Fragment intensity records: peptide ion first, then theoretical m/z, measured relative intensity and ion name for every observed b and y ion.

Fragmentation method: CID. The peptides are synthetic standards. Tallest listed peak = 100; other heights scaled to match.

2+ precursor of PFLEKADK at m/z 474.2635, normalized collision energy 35
147.113 <4%> "y1"
231.140 <1%> "y4^2"
245.128 <38%> "b2"
262.140 <3%> "y2"
308.179 <1%> "b5^2"
333.177 <6%> "y3"
343.697 <1%> "b6^2"
352.203 <2%> "y6^2"
358.213 <10%> "b3"
401.211 <5%> "b7^2"
425.737 <14%> "y7^2"
461.272 <9%> "y4"
487.255 <8%> "b4"
590.314 <22%> "y5"
615.350 <5%> "b5"
686.387 <12%> "b6"
703.398 <100%> "y6"
801.414 <27%> "b7"
850.467 <26%> "y7"

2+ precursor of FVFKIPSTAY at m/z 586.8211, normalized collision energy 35
182.081 <9%> "y1"
247.144 <32%> "b2"
253.118 <6%> "y2"
318.199 <1%> "b5^2"
354.166 <1%> "y3"
390.219 <1%> "y7^2"
394.213 <6%> "b3"
410.242 <1%> "b7^2"
441.198 <3%> "y4"
460.766 <2%> "b8^2"
463.753 <4%> "y8^2"
496.284 <39%> "b9^2"
513.287 <1%> "y9^2"
522.307 <13%> "b4"
538.251 <54%> "y5"
635.392 <50%> "b5"
651.335 <11%> "y6"
732.444 <4%> "b6"
779.430 <11%> "y7"
819.476 <3%> "b7"
920.524 <12%> "b8"
926.498 <100%> "y8"
991.561 <33%> "b9"
1025.567 <1%> "y9"

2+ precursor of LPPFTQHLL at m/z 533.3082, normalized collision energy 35
211.144 <18%> "b2"
245.186 <2%> "y2"
306.179 <1%> "y5^2"
308.197 <1%> "b3"
382.245 <3%> "y3"
411.219 <8%> "b7^2"
428.240 <32%> "y7^2"
455.265 <4%> "b4"
467.761 <25%> "b8^2"
476.766 <100%> "y8^2"
510.303 <3%> "y4"
556.313 <1%> "b5"
611.351 <4%> "y5"
684.372 <2%> "b6"
758.420 <2%> "y6"
821.430 <5%> "b7"
855.472 <75%> "y7"
934.515 <1%> "b8"
952.525 <1%> "y8"

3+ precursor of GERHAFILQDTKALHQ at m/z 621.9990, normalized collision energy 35
187.071 <1%> "b2"
199.113 <1%> "y3^2"
240.619 <1%> "b4^2"
276.138 <1%> "b5^2"
284.135 <3%> "y2"
343.172 <1%> "b3"
349.203 <3%> "y6^2"
349.672 <5%> "b6^2"
397.219 <1%> "y3"
406.214 <16%> "b7^2"
406.717 <16%> "y7^2"
462.756 <14%> "b8^2"
468.257 <4%> "y4"
470.746 <3%> "y8^2"
480.231 <1%> "b4"
526.785 <16%> "b9^2"
527.288 <16%> "y9^2"
551.268 <5%> "b5"
583.830 <2%> "y10^2"
584.299 <9%> "b10^2"
596.352 <5%> "y5"
634.823 <1%> "b11^2"
657.364 <2%> "y11^2"
692.883 <1%> "y12^2"
697.399 <4%> "y6"
698.337 <9%> "b6"
734.389 <3%> "b13^2"
761.412 <8%> "y13^2"
790.931 <11%> "b14^2"
811.421 <11%> "b7"
812.426 <12%> "y7"
839.463 <1%> "y14^2"
859.460 <100%> "b15^2"
924.505 <7%> "b8"
940.485 <4%> "y8"
1052.564 <1%> "b9"
1053.569 <3%> "y9"
1166.653 <1%> "y10"
1167.591 <3%> "b10"
1268.638 <1%> "b11"
1467.770 <1%> "b13"

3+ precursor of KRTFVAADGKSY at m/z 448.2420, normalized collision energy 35
143.105 <7%> "b2^2"
182.081 <14%> "y1"
193.629 <1%> "b3^2"
199.108 <1%> "y3^2"
227.618 <1%> "y4^2"
267.163 <2%> "b4^2"
269.113 <18%> "y2"
285.132 <7%> "y5^2"
285.203 <7%> "b2"
316.698 <32%> "b5^2"
320.650 <18%> "y6^2"
352.216 <36%> "b6^2"
356.169 <19%> "y7^2"
386.251 <3%> "b3"
387.735 <63%> "b7^2"
397.208 <3%> "y3"
405.703 <2%> "y8^2"
445.248 <1%> "b8^2"
454.230 <26%> "y4"
473.759 <1%> "b9^2"
479.237 <1%> "y9^2"
529.761 <4%> "y10^2"
533.319 <9%> "b4"
537.806 <50%> "b10^2"
569.257 <100%> "y5"
581.322 <17%> "b11^2"
607.812 <6%> "y11^2"
632.388 <31%> "b5"
640.294 <81%> "y6"
703.425 <19%> "b6"
711.331 <44%> "y7"
774.462 <3%> "b7"
810.399 <1%> "y8"
889.489 <3%> "b8"
946.510 <2%> "b9"
957.468 <1%> "y9"
1074.605 <1%> "b10"

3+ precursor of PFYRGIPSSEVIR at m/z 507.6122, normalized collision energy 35
175.119 <71%> "y1"
194.139 <1%> "y3^2"
245.128 <16%> "b2"
282.650 <11%> "b4^2"
288.203 <17%> "y2"
302.177 <4%> "y5^2"
311.161 <7%> "b5^2"
367.703 <44%> "b6^2"
387.271 <16%> "y3"
394.219 <100%> "y7^2"
408.192 <17%> "b3"
416.229 <26%> "b7^2"
450.761 <63%> "y8^2"
459.745 <20%> "b8^2"
479.272 <79%> "y9^2"
503.261 <1%> "b9^2"
516.314 <14%> "y4"
557.322 <10%> "y10^2"
564.293 <6%> "b4"
567.783 <16%> "b10^2"
603.346 <45%> "y5"
617.317 <14%> "b11^2"
621.314 <24%> "b5"
638.854 <66%> "y11^2"
673.859 <13%> "b12^2"
690.378 <27%> "y6"
712.388 <57%> "y12^2"
734.398 <66%> "b6"
787.431 <51%> "y7"
831.451 <4%> "b7"
900.515 <4%> "y8"
918.483 <10%> "b8"
957.536 <1%> "y9"
1005.515 <1%> "b9"
1134.558 <1%> "b10"
1233.626 <1%> "b11"

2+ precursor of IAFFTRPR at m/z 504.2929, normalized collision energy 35
175.119 <11%> "y1"
185.128 <21%> "b2"
265.164 <3%> "y4^2"
272.172 <38%> "y2"
332.197 <18%> "b3"
338.698 <11%> "y5^2"
412.232 <98%> "y6^2"
417.237 <2%> "b7^2"
428.273 <12%> "y3"
447.751 <100%> "y7^2"
479.265 <3%> "b4"
529.320 <32%> "y4"
580.313 <2%> "b5"
676.389 <42%> "y5"
736.414 <41%> "b6"
823.457 <34%> "y6"
833.467 <12%> "b7"
894.494 <13%> "y7"

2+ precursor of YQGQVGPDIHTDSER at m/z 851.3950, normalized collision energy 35
292.129 <8%> "b2"
304.162 <3%> "y2"
349.151 <3%> "b3"
391.194 <20%> "y3"
429.209 <1%> "y7^2"
477.209 <12%> "b4"
486.723 <1%> "y8^2"
506.221 <9%> "y4"
535.249 <4%> "y9^2"
548.265 <42%> "b10^2"
563.760 <8%> "y10^2"
576.278 <17%> "b5"
598.788 <5%> "b11^2"
607.268 <22%> "y5"
613.294 <6%> "y11^2"
633.299 <25%> "b6"
656.302 <4%> "b12^2"
677.323 <7%> "y12^2"
699.818 <4%> "b13^2"
705.834 <34%> "y13^2"
730.352 <6%> "b7"
744.327 <36%> "y6"
764.339 <4%> "b14^2"
769.863 <12%> "y14^2"
857.411 <19%> "y7"
958.463 <4%> "b9"
972.438 <4%> "y8"
1069.491 <35%> "y9"
1095.522 <13%> "b10"
1126.512 <100%> "y10"
1196.569 <5%> "b11"
1225.581 <27%> "y11"
1311.596 <11%> "b12"
1398.628 <1%> "b13"
1410.661 <16%> "y13"
1527.671 <5%> "b14"
1538.719 <1%> "y14"

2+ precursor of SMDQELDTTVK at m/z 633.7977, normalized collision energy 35
219.080 <17%> "b2"
246.181 <3%> "y2"
282.155 <1%> "y5^2"
334.107 <14%> "b3"
347.229 <10%> "y3"
403.219 <1%> "y7^2"
448.277 <28%> "y4"
462.165 <10%> "b4"
467.248 <3%> "y8^2"
524.761 <32%> "y9^2"
563.304 <53%> "y5"
590.282 <6%> "y10^2"
591.208 <28%> "b5"
676.388 <66%> "y6"
704.292 <15%> "b6"
805.430 <53%> "y7"
819.319 <14%> "b7"
920.367 <7%> "b8"
933.489 <26%> "y8"
1021.414 <3%> "b9"
1048.516 <100%> "y9"
1120.483 <6%> "b10"
1179.556 <1%> "y10"

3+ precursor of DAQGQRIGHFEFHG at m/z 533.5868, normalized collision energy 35
187.071 <10%> "b2"
213.098 <7%> "y2"
245.108 <2%> "y4^2"
315.130 <5%> "b3"
328.659 <5%> "b6^2"
360.167 <18%> "y3"
372.151 <4%> "b4"
385.201 <3%> "b7^2"
387.172 <19%> "y6^2"
415.683 <5%> "y7^2"
482.241 <34%> "b9^2"
489.209 <22%> "y4"
550.275 <8%> "y9^2"
555.776 <8%> "b10^2"
614.305 <12%> "y10^2"
620.297 <39%> "b11^2"
636.278 <28%> "y5"
642.815 <100%> "y11^2"
656.311 <5%> "b6"
693.831 <56%> "b12^2"
706.845 <39%> "y12^2"
742.363 <3%> "y13^2"
762.361 <2%> "b13^2"
769.395 <4%> "b7"
773.337 <6%> "y6"
826.417 <8%> "b8"
830.358 <8%> "y7"
943.442 <2%> "y8"
963.476 <1%> "b9"

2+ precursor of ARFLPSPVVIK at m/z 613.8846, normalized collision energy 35
228.146 <3%> "b2"
260.197 <26%> "y2"
278.197 <1%> "y5^2"
293.179 <1%> "b5^2"
321.713 <1%> "y6^2"
336.695 <1%> "b6^2"
359.265 <15%> "y3"
370.239 <5%> "y7^2"
375.214 <4%> "b3"
385.221 <19%> "b7^2"
434.756 <24%> "b8^2"
458.334 <1%> "y4"
484.290 <22%> "b9^2"
488.298 <13%> "b4"
500.315 <1%> "y9^2"
540.832 <3%> "b10^2"
555.386 <8%> "y5"
578.366 <2%> "y10^2"
585.351 <6%> "b5"
642.419 <3%> "y6"
672.383 <17%> "b6"
739.471 <19%> "y7"
769.436 <1%> "b7"
852.555 <5%> "y8"
868.504 <65%> "b8"
967.572 <100%> "b9"
999.624 <12%> "y9"
1080.656 <43%> "b10"

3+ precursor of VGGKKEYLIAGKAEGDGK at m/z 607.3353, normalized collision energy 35
204.134 <9%> "y2"
214.119 <1%> "b3"
253.116 <1%> "y5^2"
288.635 <1%> "y6^2"
300.179 <1%> "b6^2"
319.161 <1%> "y3"
342.214 <1%> "b4"
352.682 <1%> "y7^2"
376.183 <2%> "y4"
381.193 <3%> "y8^2"
416.712 <6%> "y9^2"
438.253 <3%> "b8^2"
470.309 <1%> "b5"
473.254 <3%> "y10^2"
494.795 <5%> "b9^2"
505.225 <3%> "y5"
530.313 <6%> "b10^2"
576.262 <12%> "y6"
611.327 <1%> "y12^2"
622.872 <6%> "b12^2"
658.390 <2%> "b13^2"
675.849 <2%> "y13^2"
704.357 <4%> "y7"
722.912 <8%> "b14^2"
739.896 <11%> "y14^2"
751.422 <1%> "b15^2"
761.379 <15%> "y8"
762.414 <8%> "b7"
803.944 <1%> "y15^2"
808.936 <100%> "b16^2"
832.416 <19%> "y9"
832.454 <19%> "y16^2"
837.446 <5%> "b17^2"
860.965 <2%> "y17^2"
875.499 <6%> "b8"
945.500 <4%> "y10"
988.583 <7%> "b9"
1058.584 <1%> "y11"
1059.620 <3%> "b10"
1116.641 <1%> "b11"
1221.647 <1%> "y12"
1244.736 <1%> "b12"
1315.773 <1%> "b13"
1350.690 <1%> "y13"
1444.816 <1%> "b14"

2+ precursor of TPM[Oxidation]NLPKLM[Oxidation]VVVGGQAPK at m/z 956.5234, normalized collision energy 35
315.203 <4%> "y3"
346.143 <1%> "b3"
443.261 <5%> "y4"
460.186 <7%> "b4"
500.283 <4%> "y5"
501.276 <5%> "y10^2"
557.304 <23%> "y6"
573.270 <32%> "b5"
579.307 <1%> "b10^2"
621.866 <3%> "y12^2"
628.841 <8%> "b11^2"
656.373 <26%> "y7"
670.323 <9%> "b6"
670.392 <9%> "y13^2"
678.375 <4%> "b12^2"
726.934 <9%> "y14^2"
735.396 <5%> "b14^2"
755.441 <16%> "y8"
783.955 <20%> "y15^2"
798.418 <11%> "b7"
799.426 <14%> "b15^2"
834.944 <16%> "b16^2"
854.509 <19%> "y9"
857.473 <38%> "y16^2"
906.000 <17%> "y17^2"
911.502 <25%> "b8"
1001.545 <15%> "y10"
1058.537 <5%> "b9"
1114.629 <12%> "y11"
1157.606 <8%> "b10"
1242.724 <7%> "y12"
1256.674 <11%> "b11"
1339.777 <100%> "y13"
1355.743 <11%> "b12"
1412.764 <4%> "b13"
1452.861 <4%> "y14"
1469.786 <1%> "b14"
1597.844 <6%> "b15"
1668.881 <17%> "b16"
1713.939 <1%> "y16"
1765.934 <6%> "b17"